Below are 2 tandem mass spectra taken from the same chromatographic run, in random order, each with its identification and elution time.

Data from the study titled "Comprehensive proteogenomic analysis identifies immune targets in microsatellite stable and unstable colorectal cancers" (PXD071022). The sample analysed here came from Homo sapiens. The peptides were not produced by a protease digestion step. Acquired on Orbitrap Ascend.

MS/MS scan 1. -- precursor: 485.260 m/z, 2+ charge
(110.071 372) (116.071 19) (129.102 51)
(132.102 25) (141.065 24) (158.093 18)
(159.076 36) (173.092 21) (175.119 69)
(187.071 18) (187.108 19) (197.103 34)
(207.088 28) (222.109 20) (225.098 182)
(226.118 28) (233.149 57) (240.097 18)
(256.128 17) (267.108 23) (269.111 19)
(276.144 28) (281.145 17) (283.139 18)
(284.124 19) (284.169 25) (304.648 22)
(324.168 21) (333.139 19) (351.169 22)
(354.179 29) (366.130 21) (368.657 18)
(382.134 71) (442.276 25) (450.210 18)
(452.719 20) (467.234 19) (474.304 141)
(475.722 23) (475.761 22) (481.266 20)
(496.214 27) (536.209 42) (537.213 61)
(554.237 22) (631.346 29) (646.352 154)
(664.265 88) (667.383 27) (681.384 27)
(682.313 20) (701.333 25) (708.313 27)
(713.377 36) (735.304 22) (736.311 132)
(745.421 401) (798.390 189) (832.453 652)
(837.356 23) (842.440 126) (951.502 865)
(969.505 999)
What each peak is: [(175.119, "y1"), (474.304, "y4"), (646.352, "y6"), (745.421, "y7"), (832.453, "y8"), (225.098, "b2"), (324.168, "b3"), (496.214, "b5"), (682.313, "b7"), (158.093, "y1-NH3"), (207.088, "b2-H2O"), (197.103, "a2"), (969.505, "precursor"), (110.071, "immonium H")]
Top hit: HSVGDSVLR
Reliability: 99%
Probable co-eluting peptide: HEDPGQATL, charge 2, m/z 484.23; its peaks: y1 132.102, y2 233.149, b2 267.108, b3 382.134, b5 536.209, b6 664.265, b7 735.304
Elution time: 30.6 minutes

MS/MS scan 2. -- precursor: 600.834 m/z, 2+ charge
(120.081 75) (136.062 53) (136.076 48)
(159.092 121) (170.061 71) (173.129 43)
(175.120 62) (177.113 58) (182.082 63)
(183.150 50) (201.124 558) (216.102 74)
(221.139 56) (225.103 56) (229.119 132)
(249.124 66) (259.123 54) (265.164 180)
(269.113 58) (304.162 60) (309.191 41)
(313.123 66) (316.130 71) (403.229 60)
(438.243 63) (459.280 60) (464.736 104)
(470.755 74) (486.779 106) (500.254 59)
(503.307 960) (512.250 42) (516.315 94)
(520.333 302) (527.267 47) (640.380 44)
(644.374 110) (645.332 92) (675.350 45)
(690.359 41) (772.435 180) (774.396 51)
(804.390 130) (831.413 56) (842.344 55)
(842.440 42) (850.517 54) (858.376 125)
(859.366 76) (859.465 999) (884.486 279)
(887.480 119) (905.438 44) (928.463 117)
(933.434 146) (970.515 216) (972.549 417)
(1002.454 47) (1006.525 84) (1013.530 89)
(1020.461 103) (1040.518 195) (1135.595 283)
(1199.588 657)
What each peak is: [(175.120, "y1"), (304.162, "y2"), (403.229, "y3"), (516.315, "y4"), (644.374, "y5"), (772.435, "y6"), (859.465, "y7"), (972.549, "y8"), (486.779, "y8^2"), (229.119, "b2"), (842.440, "y7-NH3"), (201.124, "a2")]
Top hit: DIISQQLVER
Reliability: 99%
Elution time: 69.5 minutes